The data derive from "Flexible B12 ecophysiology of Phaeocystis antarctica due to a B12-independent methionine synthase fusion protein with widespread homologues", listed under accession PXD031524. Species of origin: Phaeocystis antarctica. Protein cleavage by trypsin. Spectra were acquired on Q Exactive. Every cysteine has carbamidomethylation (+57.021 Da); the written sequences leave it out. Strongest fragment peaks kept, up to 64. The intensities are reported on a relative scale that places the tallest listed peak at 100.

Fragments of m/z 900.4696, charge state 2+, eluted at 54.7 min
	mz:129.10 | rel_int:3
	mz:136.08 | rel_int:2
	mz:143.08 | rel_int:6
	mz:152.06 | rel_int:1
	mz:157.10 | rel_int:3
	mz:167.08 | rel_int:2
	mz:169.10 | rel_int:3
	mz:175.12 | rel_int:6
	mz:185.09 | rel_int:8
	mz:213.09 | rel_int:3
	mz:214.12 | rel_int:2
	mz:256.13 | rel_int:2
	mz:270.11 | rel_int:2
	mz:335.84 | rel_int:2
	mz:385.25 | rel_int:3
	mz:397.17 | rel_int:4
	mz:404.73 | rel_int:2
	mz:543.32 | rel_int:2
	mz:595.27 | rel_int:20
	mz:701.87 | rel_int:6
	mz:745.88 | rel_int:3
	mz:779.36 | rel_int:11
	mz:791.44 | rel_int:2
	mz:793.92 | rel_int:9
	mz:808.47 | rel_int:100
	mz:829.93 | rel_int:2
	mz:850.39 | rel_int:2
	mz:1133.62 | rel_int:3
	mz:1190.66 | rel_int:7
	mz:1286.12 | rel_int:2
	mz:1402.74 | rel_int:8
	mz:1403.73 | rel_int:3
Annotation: 175.12 (y1); 385.25 (y3); 543.32 (y5); 808.47 (y8); 1133.62 (y11); 1190.66 (y12); 1402.74 (y14); 701.87 (y14++); 793.92 (y16++); 143.08 (b2); 214.12 (b3); 791.44 (y8-NH3); 157.10 (internal PS-CO); 167.08 (internal PS-H2O); 169.10 (internal AP); 185.09 (internal PS); 213.09 (internal PD); 256.13 (internal APS); 270.11 (internal PDG); 397.17 (internal PSPD); 595.27 (internal PDGPLD)
Match: AAAPSPDGPLDPPAGTPLR
Match confidence: 99%
Mods: none
Molecular formula: C79H126N22O26
Share of listed intensity explained: 86%
Bond coverage: 9 of 18
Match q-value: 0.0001
Protein match: Na+/H+ antiporter NhaC-like C-terminal domain-containing protein (PANT1444_LOCUS435, A0A7S0HB77)
Stretches of unproven order: P4-S5, P6-D7, P9-D11, P12-A14, G15-T16, P17-L18